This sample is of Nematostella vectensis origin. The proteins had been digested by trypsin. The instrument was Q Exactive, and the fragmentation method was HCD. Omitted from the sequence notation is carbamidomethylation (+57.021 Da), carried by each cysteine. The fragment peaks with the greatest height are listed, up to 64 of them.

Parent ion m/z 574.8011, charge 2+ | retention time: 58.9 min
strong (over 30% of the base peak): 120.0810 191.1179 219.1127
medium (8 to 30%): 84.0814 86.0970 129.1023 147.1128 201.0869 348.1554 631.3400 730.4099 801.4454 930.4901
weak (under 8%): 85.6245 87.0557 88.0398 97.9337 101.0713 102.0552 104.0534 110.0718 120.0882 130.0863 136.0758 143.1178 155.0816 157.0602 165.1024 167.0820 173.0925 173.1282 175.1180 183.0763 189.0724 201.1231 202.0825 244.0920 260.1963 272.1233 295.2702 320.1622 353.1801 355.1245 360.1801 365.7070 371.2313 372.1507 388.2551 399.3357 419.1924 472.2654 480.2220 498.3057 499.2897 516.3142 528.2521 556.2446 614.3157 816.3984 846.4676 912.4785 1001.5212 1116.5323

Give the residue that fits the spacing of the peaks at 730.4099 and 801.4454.
gap=71.0355; residue=alanine (A); residue mass=71.0371

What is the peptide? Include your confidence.
FAEAVDQQLK (0.99)

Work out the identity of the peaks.
imm K-NH3 at 84.0814 | imm L/I at 86.0970 | imm D at 88.0398 | imm Q at 101.0713 | imm E at 102.0552 | imm F at 120.0810 | y1-H2O at 129.1023 | y1-NH3 at 130.0863 | y1 at 147.1128 | int(AE-CO) at 173.0925 | int(AE-H2O) at 183.0763 | a2 at 191.1179 | int(AE) at 201.0869 | b2 at 219.1127 | int(DQ) at 244.0920 | y2 at 260.1963 | int(AEA) at 272.1233 | a3 at 320.1622 | b3 at 348.1554 | y6++ at 365.7070 | y3-NH3 at 371.2313 | int(DQQ) at 372.1507 | y3 at 388.2551 | b4 at 419.1924 | y4-H2O at 498.3057 | y4-NH3 at 499.2897 | y4 at 516.3142 | y5-NH3 at 614.3157 | y5 at 631.3400 | y6 at 730.4099 | y7 at 801.4454 | y8-H2O at 912.4785 | y8 at 930.4901 | y9 at 1001.5212